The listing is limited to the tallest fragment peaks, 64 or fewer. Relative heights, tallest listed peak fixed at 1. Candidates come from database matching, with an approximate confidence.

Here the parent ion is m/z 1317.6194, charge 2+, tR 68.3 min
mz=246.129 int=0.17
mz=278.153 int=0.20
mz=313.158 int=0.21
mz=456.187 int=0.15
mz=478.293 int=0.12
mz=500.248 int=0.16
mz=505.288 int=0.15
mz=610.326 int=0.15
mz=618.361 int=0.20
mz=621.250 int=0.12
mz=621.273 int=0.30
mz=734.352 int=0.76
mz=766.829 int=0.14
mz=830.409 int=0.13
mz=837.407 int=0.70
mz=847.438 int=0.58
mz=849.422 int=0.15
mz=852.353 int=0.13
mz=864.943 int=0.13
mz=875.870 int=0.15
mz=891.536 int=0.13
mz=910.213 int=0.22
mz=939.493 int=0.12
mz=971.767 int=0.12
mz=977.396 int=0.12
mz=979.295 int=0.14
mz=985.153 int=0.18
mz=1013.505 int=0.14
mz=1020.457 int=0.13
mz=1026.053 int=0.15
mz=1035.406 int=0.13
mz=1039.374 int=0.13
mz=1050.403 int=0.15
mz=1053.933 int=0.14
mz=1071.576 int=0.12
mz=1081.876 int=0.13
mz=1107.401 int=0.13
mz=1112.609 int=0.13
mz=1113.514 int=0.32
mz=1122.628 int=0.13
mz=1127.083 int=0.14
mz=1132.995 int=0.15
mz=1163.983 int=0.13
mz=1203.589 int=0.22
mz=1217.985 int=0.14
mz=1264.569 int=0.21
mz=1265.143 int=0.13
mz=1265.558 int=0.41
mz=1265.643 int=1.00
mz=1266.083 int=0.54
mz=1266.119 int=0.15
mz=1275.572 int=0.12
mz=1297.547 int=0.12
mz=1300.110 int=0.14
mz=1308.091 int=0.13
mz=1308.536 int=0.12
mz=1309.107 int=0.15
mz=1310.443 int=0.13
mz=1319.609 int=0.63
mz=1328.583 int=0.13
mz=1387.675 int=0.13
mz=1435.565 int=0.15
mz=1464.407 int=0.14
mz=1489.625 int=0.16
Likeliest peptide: (cam)-GDPFFILPSFQSESSTPSTGGFSGK, 0.30
Observed mass: 2633.224 Da
What each peak is:
y9	837.41
y14	1328.58
b5	621.27
b6	734.35
b7	847.44
b4-H2O	456.19
b9-H2O	1013.51
precursor-NH3²⁺	1309.11

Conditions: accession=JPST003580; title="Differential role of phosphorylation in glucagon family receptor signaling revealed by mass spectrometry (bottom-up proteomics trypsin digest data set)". Source species: Homo sapiens. The study asks which C-terminal tail residues of glucagon-family class B1 GPCRs (GCGR, GIPR, GLP-1R) become phosphorylated after agonist stimulation. In this bottom-up dataset, HEK293-derived cells transiently expressing FLAG-tagged GCGR or GIPR were stimulated for 10 min with 1 µM native peptide agonist or DMSO vehicle. In a further GCGR experiment, cells were treated with a biotinylated agonist or antagonist and the receptor was enriched on streptavidin. Receptors were immunoprecipitated or enriched and digested with trypsin for phosphopeptide quantification. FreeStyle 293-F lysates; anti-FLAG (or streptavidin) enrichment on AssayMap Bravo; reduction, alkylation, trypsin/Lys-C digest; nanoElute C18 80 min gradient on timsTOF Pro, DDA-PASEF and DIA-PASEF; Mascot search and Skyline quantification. The sample: strain: FreeStyle 293-F; material: cells; treatment: vehicle (DMSO); time: 10 min. Protease for the digest: trypsin.